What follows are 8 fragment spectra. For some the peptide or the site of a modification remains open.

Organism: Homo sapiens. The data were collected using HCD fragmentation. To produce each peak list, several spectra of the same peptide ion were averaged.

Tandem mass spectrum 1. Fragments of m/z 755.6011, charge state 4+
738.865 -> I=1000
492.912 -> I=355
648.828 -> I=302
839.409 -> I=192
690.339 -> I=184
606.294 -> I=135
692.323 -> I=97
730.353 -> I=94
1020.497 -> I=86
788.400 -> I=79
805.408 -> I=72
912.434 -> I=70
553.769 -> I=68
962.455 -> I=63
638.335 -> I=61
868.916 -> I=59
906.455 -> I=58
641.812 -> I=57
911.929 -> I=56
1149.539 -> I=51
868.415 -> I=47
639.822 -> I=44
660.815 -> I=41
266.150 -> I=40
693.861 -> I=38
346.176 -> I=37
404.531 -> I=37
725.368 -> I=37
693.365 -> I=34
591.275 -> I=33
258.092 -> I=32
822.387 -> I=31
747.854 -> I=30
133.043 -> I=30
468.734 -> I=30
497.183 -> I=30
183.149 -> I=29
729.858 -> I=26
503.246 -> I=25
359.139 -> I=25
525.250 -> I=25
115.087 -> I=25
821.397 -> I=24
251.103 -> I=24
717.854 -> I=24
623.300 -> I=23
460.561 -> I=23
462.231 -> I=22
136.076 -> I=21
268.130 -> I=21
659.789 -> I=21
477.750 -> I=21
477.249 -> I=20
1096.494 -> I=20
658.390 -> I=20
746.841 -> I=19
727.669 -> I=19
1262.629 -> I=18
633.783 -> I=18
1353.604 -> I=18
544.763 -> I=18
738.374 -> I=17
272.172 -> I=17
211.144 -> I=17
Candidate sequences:
1. PIGPC[+57.0215]LSNPC[+57.0215]TSC[+57.0215]VPPAPC[+57.0215]TPC[+57.0215]APRPR 0.99
PTMs: carbamidomethylation on C5, carbamidomethylation on C10, carbamidomethylation on C13, carbamidomethylation on C19 and carbamidomethylation on C22; Backbone bonds with an ion: 15 of 26; Protein match: Keratin, type I cuticular Ha1 (KRT31, Q15323); Location: 381-407; Order taken from the database: P1-I2, G3-C5, P9-C10, P18-C19, T20-R25, P26-R27
Peaks accounted for: 133.043 = immonium C(cam), 183.149 = a2, 211.144 = b2, 258.092 = internal PC[+57.0215], 266.150 = internal PPA, 272.172 = y2, 359.139 = internal PC[+57.0215]T, 404.531 = y10^3, 460.561 = y12^3, 477.750 = y8^2, 492.912 = y13^3, 525.250 = b5, 606.294 = y10^2, 638.335 = b6, 641.812 = y11^2, 690.339 = y12^2, 725.368 = b7, 727.669 = y19^3, 729.858 = y13-H2O^2, 730.353 = y13-NH3^2, 738.865 = y13^2, 788.400 = y14^2, 821.397 = b8-H2O, 822.387 = b8-NH3, 839.409 = b8, 868.415 = y15^2, 868.916 = y15^2+i, 911.929 = y16^2, 912.434 = y16^2+i, 962.455 = y17^2, 1096.494 = b10

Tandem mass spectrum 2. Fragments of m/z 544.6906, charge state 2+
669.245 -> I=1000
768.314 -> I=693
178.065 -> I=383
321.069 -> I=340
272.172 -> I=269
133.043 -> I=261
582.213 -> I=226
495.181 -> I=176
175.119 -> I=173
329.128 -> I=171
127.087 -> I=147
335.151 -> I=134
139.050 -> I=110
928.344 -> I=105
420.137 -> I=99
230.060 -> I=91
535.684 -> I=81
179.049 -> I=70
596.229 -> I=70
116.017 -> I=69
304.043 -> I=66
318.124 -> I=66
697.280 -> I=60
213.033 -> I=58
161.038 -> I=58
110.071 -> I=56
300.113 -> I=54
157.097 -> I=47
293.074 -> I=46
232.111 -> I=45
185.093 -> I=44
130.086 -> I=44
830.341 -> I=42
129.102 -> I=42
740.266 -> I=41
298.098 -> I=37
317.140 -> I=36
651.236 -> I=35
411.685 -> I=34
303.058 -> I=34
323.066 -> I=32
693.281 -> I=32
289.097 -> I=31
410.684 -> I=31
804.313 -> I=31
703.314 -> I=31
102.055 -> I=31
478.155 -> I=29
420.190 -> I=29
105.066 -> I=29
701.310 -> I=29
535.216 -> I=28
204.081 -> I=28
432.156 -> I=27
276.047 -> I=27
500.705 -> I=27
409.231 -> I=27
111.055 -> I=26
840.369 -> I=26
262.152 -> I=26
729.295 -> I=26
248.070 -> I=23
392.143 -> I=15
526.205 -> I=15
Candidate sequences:
1. C[+57.0215]C[+57.0215]VSSC[+57.0215]C[+57.0215]R 0.99
PTMs: carbamidomethylation on C1, carbamidomethylation on C2, carbamidomethylation on C6 and carbamidomethylation on C7; Backbone bonds with an ion: 7 of 7; Order taken from the database: none
Peaks accounted for: 133.043 = a1, 175.119 = y1, 230.060 = internal SC[+57.0215]-H2O, 248.070 = internal SC[+57.0215], 293.074 = a2, 303.058 = b2-H2O, 317.140 = y2-H2O, 318.124 = y2-NH3, 321.069 = b2, 335.151 = y2, 392.143 = a3, 420.137 = b3, 478.155 = y3-NH3, 495.181 = y3, 535.684 = p-H2O^2, 582.213 = y4, 651.236 = y5-H2O, 669.245 = y5, 768.314 = y6, 928.344 = y7

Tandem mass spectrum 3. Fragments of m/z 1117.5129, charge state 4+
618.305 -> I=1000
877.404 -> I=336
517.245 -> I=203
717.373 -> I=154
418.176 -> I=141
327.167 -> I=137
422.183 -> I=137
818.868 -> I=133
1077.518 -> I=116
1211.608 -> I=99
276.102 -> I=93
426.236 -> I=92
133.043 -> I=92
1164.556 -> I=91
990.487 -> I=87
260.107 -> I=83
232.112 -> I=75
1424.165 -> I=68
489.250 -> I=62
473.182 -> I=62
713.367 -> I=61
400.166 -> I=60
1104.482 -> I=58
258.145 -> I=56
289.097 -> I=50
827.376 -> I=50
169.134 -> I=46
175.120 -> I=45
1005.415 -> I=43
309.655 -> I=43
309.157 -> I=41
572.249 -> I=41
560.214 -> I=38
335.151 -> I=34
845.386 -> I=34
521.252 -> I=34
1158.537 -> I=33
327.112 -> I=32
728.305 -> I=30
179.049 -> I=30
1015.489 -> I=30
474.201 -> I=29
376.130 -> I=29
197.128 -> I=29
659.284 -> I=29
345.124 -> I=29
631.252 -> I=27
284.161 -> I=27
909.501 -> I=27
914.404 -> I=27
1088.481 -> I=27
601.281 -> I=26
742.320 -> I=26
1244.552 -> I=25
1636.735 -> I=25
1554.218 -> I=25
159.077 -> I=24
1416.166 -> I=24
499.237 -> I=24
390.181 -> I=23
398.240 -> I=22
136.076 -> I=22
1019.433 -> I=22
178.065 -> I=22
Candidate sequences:
1. SAVC[+57.0215]VPVSC[+57.0215]QSSVC[+57.0215]VPVSC[+57.0215]RPIVC[+57.0215]AAPSC[+57.0215]QSSLC[+57.0215]VPVSC[+57.0215]R 0.90
PTMs: carbamidomethylation on C4, carbamidomethylation on C9, carbamidomethylation on C14, carbamidomethylation on C19, carbamidomethylation on C24, carbamidomethylation on C29, carbamidomethylation on C34 and carbamidomethylation on C39; Backbone bonds with an ion: 18 of 39; Protein match: Keratin-associated protein 12-2 (KRTAP12-2, P59991); Location: 72-111; Order taken from the database: S1-A2, P6-V7, S8-Q10, S11-V15, P16-A26, P27-Q30
Peaks accounted for: 133.043 = immonium C(cam), 159.077 = b2, 169.134 = internal VP-CO, 175.120 = y1, 197.128 = internal VP, 232.112 = internal VC[+57.0215]-CO, 258.145 = b3, 260.107 = internal VC[+57.0215], 284.161 = internal PVS, 289.097 = internal C[+57.0215]Q, 309.655 = y5^2, 327.112 = internal PSC[+57.0215]-H2O, 327.167 = internal AAPS, 335.151 = y2, 345.124 = internal PSC[+57.0215], 376.130 = internal SC[+57.0215]Q, 390.181 = a4, 400.166 = b4-H2O, 418.176 = b4, 422.183 = y3, 473.182 = internal PSC[+57.0215]Q, 489.250 = a5, 499.237 = b5-H2O, 517.245 = b5, 521.252 = y4, 560.214 = internal PSC[+57.0215]QS, 572.249 = internal PVSC[+57.0215]Q, 601.281 = y5-NH3, 618.305 = y5, 659.284 = internal PVSC[+57.0215]QS, 713.367 = b7, 717.373 = y6, 818.868 = y14^2, 845.386 = y15-H2O^2, 877.404 = y7, 990.487 = y8, 1077.518 = y9, 1088.481 = b10, 1164.556 = y10, 1244.552 = b12-H2O, 1416.166 = b26^2, 1424.165 = y25^2, 1636.735 = y14

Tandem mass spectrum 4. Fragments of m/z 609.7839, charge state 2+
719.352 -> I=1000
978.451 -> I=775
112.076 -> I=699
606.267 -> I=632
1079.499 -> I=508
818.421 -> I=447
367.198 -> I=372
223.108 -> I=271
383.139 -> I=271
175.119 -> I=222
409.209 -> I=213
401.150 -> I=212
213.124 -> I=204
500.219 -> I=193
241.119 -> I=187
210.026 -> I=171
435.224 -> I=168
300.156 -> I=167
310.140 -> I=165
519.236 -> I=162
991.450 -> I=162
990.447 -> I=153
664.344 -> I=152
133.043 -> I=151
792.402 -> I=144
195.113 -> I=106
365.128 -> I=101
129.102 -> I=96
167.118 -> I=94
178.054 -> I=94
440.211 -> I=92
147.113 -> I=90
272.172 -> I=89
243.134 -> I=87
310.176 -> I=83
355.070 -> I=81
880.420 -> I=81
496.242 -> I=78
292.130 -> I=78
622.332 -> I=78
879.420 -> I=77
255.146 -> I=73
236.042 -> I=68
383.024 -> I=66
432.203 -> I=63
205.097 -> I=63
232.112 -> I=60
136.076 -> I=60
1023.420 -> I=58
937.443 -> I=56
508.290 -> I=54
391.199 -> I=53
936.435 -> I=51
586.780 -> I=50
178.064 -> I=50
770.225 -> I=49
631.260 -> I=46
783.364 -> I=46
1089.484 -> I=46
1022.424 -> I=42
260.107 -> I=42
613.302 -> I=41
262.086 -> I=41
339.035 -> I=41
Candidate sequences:
1. [+42.0106]-PTC[+57.0215]VISSC[+57.0215]PR 0.99
PTMs: acetylation on the N-terminus, carbamidomethylation on C3 and carbamidomethylation on C8; Backbone bonds with an ion: 9 of 9; Order taken from the database: none
Peaks accounted for: 112.076 = a1, 133.043 = immonium C(cam), 175.119 = y1, 213.124 = a2, 223.108 = b2-H2O, 232.112 = internal C[+57.0215]V-CO, 241.119 = b2, 255.146 = y2-NH3, 260.107 = internal C[+57.0215]V, 262.086 = internal TC[+57.0215], 272.172 = y2, 383.139 = b3-H2O, 401.150 = b3, 432.203 = y3, 500.219 = b4, 519.236 = y4, 606.267 = y5, 613.302 = b5, 719.352 = y6, 818.421 = y7, 978.451 = y8, 1079.499 = y9

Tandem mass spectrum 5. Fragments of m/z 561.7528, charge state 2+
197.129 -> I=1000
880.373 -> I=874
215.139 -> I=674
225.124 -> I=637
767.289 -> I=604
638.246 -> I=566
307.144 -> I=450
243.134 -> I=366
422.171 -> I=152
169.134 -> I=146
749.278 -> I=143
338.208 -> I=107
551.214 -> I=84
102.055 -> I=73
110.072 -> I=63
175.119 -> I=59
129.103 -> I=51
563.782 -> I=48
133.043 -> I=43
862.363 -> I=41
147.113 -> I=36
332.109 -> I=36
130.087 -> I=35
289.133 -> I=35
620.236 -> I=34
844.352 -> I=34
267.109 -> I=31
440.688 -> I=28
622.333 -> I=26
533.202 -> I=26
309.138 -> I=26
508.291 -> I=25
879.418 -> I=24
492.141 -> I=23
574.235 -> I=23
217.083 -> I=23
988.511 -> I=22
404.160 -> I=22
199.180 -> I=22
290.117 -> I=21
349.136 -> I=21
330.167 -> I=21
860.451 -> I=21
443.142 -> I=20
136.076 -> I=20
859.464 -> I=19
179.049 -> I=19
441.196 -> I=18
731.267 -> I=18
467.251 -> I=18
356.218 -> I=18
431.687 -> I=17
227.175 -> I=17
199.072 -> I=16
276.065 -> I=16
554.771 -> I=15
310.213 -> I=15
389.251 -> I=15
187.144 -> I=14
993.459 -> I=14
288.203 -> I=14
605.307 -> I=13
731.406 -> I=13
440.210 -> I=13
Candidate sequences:
1. [+42.0106]-SLLESEDC[+57.0215]K 0.99
PTMs: acetylation on the N-terminus and carbamidomethylation on C8; Backbone bonds with an ion: 8 of 8; Order taken from the database: none
Peaks accounted for: 102.055 = a1, 129.103 = y1-H2O, 130.087 = y1-NH3, 133.043 = immonium C(cam), 147.113 = y1, 199.072 = internal ES-H2O, 199.180 = internal LL-CO, 215.139 = a2, 217.083 = internal ES, 225.124 = b2-H2O, 227.175 = internal LL, 243.134 = b2, 276.065 = internal DC[+57.0215], 289.133 = y2-H2O, 290.117 = y2-NH3, 307.144 = y2, 330.167 = internal LES, 332.109 = internal SED, 338.208 = b3-H2O, 356.218 = b3, 404.160 = y3-H2O, 422.171 = y3, 431.687 = y7-H2O^2, 440.688 = y7^2, 441.196 = y7^2+i, 467.251 = b4-H2O, 492.141 = internal SEDC[+57.0215], 533.202 = y4-H2O, 551.214 = y4, 620.236 = y5-H2O, 638.246 = y5, 749.278 = y6-H2O, 767.289 = y6, 862.363 = y7-H2O, 880.373 = y7, 993.459 = y8

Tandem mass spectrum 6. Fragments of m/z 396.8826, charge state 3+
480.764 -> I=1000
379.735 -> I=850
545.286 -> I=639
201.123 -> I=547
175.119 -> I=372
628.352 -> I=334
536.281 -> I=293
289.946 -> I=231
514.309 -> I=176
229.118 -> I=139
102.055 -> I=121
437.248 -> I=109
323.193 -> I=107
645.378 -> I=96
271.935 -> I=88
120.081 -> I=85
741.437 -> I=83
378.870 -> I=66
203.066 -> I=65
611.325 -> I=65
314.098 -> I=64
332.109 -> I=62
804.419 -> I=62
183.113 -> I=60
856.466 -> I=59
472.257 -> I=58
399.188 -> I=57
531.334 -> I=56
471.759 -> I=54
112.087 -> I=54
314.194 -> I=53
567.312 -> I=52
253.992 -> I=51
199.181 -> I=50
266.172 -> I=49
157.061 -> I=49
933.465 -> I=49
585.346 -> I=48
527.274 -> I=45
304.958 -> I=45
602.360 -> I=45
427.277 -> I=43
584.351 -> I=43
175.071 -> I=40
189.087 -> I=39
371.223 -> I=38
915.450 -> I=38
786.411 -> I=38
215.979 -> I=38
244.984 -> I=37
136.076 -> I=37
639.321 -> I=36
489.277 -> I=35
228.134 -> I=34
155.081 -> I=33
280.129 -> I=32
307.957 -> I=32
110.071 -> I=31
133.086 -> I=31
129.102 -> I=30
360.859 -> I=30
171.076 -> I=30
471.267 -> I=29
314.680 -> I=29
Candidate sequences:
1. VESDINSIRR 0.50
2. VESDINSLRR 0.50
Peaks accounted for (best match): 102.055 = immonium E, 112.087 = immonium R-NH3, 175.071 = internal SD-CO, 175.119 = y1, 201.123 = a2, 203.066 = internal SD, 228.134 = internal IN, 229.118 = b2, 266.172 = y4^2, 314.098 = internal ESD-H2O, 314.194 = y2-NH3, 314.680 = y5-NH3^2, 323.193 = y5^2, 332.109 = internal ESD, 371.223 = y6-NH3^2, 379.735 = y6^2, 427.277 = y3-NH3, 437.248 = y7^2, 471.267 = internal NSIR, 471.759 = y8-H2O^2, 472.257 = y8-H2O^2+i, 480.764 = y8^2, 514.309 = y4-NH3, 531.334 = y4, 536.281 = y9-H2O^2, 545.286 = y9^2, 628.352 = y5-NH3, 645.378 = y5, 741.437 = y6-NH3, 856.466 = y7-NH3

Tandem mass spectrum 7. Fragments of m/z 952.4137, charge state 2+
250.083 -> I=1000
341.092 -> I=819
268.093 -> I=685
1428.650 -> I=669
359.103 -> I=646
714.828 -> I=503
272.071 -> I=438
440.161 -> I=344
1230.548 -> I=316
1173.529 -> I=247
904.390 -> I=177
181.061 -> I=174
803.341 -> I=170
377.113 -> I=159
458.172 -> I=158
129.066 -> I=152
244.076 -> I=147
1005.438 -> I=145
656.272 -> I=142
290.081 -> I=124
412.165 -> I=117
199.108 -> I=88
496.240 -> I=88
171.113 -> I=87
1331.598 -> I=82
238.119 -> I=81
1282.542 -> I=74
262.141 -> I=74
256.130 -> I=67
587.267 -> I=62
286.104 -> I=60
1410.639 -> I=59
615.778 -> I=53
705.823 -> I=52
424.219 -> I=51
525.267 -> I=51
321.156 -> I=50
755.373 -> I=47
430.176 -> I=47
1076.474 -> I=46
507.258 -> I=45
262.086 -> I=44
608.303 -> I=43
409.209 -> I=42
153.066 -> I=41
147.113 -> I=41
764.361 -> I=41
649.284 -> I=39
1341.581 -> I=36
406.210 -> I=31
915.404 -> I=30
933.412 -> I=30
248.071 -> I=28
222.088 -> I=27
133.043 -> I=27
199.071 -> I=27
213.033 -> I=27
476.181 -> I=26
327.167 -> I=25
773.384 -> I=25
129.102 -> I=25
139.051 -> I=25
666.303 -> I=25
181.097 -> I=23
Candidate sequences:
1. [+42.0106]-SC[+57.0215]SVPTGPATTFC[+57.0215]SFDK 0.99
PTMs: acetylation on the N-terminus, carbamidomethylation on C2 and carbamidomethylation on C13; Backbone bonds with an ion: 15 of 16; Protein match: Keratin-associated protein 3-1 (KRTAP3-1, Q9BYR8); Location: 8-24; Order taken from the database: S1-C2
Peaks accounted for: 129.102 = y1-H2O, 133.043 = immonium C(cam), 147.113 = y1, 171.113 = internal PT-CO, 181.097 = internal PT-H2O, 199.108 = internal PT, 238.119 = internal PTG-H2O, 248.071 = internal C[+57.0215]S, 256.130 = internal PTG, 262.086 = a2, 262.141 = y2, 272.071 = b2-H2O, 290.081 = b2, 327.167 = internal TGPA, 359.103 = b3-H2O, 377.113 = b3, 409.209 = y3, 424.219 = internal PTGPA, 458.172 = b4-H2O, 476.181 = b4, 496.240 = y4, 525.267 = internal PTGPAT, 587.267 = y10^2, 615.778 = y11^2, 656.272 = y5, 666.303 = y12^2, 705.823 = y13-H2O^2, 714.828 = y13^2, 764.361 = y14^2, 803.341 = y6, 904.390 = y7, 1005.438 = y8, 1076.474 = y9, 1173.529 = y10, 1230.548 = y11, 1331.598 = y12, 1410.639 = y13-H2O, 1428.650 = y13

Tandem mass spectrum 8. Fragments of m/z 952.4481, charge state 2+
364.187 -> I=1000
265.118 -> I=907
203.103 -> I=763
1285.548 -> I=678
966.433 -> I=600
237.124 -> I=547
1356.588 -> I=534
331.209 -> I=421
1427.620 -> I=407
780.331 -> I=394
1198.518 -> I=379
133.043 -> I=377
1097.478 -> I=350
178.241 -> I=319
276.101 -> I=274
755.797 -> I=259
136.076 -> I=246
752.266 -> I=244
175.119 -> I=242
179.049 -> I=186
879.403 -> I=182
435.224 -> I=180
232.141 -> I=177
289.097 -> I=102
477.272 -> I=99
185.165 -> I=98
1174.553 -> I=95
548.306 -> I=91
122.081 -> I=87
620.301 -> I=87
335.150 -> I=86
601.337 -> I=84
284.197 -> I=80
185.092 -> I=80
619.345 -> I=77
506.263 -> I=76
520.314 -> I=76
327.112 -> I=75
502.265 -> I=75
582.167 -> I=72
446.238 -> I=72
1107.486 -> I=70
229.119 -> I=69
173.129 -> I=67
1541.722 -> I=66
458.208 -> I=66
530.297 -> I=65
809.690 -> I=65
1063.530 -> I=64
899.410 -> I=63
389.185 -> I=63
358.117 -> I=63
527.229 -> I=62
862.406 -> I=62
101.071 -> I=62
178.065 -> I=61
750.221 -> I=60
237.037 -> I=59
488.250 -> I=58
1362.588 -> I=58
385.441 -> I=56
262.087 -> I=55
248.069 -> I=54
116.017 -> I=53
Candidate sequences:
1. TYVIAASTMSVC[+57.0215]SSDVGR 0.99
PTMs: carbamidomethylation on C12; Backbone bonds with an ion: 15 of 17; Order taken from the database: T1-Y2
Peaks accounted for: 133.043 = immonium C(cam), 136.076 = immonium Y, 175.119 = y1, 232.141 = y2, 237.124 = a2, 248.069 = internal C[+57.0215]S, 265.118 = b2, 284.197 = internal VIA, 331.209 = y3, 364.187 = b3, 446.238 = y4, 477.272 = b4, 520.314 = a5, 530.297 = b5-H2O, 548.306 = b5, 601.337 = b6-H2O, 619.345 = b6, 620.301 = y6, 780.331 = y7, 879.403 = y8, 966.433 = y9, 1097.478 = y10, 1198.518 = y11, 1285.548 = y12, 1356.588 = y13, 1427.620 = y14